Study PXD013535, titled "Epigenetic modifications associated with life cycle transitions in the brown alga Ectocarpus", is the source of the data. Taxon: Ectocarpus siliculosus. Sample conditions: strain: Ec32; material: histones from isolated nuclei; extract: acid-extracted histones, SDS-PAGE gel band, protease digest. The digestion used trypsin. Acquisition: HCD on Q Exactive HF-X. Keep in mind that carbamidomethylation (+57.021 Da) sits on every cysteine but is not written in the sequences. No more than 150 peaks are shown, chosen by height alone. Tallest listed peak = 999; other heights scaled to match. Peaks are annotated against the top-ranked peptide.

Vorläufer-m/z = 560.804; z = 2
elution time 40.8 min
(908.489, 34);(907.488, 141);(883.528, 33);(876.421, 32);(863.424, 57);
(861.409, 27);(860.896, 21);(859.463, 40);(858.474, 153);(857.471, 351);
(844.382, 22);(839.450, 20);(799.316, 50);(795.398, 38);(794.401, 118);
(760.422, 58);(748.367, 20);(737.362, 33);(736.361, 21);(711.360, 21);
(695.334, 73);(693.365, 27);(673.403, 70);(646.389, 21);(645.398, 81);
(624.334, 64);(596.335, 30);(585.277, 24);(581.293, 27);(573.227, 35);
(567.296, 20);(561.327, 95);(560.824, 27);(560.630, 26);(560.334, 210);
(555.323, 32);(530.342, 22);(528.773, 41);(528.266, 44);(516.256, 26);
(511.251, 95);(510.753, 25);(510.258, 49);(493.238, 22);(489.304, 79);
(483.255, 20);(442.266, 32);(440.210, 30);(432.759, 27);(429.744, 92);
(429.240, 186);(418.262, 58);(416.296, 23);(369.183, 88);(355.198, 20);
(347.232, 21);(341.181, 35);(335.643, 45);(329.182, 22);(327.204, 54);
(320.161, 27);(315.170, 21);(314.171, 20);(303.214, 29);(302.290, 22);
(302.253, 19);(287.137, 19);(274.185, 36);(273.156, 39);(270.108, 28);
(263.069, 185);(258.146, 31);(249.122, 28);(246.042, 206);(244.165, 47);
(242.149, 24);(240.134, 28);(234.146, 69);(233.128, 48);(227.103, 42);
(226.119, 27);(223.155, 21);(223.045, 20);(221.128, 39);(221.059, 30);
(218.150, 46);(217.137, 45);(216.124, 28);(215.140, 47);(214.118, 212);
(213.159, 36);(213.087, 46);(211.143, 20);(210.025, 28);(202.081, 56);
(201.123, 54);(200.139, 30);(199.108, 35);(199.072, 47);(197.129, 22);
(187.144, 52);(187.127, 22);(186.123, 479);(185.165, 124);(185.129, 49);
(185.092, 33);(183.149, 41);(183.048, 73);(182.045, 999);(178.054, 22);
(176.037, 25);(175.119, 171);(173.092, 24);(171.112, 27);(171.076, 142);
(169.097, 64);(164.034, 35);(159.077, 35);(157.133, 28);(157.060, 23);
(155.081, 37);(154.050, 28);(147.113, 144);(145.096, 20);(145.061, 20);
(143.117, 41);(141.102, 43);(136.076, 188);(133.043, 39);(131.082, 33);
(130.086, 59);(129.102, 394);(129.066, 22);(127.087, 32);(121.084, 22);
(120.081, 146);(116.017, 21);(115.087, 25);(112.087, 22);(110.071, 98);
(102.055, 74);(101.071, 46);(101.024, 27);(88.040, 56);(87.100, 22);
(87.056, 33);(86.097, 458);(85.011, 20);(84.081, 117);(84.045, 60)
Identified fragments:
147.113 → y(1) +K
218.150 → y(2) +A
510.258 → y(4) +YE
581.293 → y(5) +A
695.334 → y(6) +N
794.401 → y(7) +V
907.488 → y(8) +I
214.118 → b(2) +NV
327.204 → b(3) +I
129.102 → y(1)-18
130.086 → y(1)-17
200.139 → y(2)-18
201.123 → y(2)-17
329.182 → y(3)-18
87.056 → a(1)
186.123 → a(2)
84.045 → imm E-18
84.081 → imm K-17
86.097 → imm L/I
102.055 → imm E
136.076 → imm Y
87.100 → imm L/I 13C
187.127 → a(2) 13C
795.398 → y(7) 13C
908.489 → y(8) 13C
Shortlist:
1) NVIVNAYEAK, probability 0.99
Elemental formula: C50H81N13O16
Share of listed intensity explained: 30%
From protein: IAP100 protein (IAP, D7FN32)
Location: 995-1004
Precursor neutral mass: 1119.593 Da
Residues whose order the peaks leave open: N1-V2, Y7-E8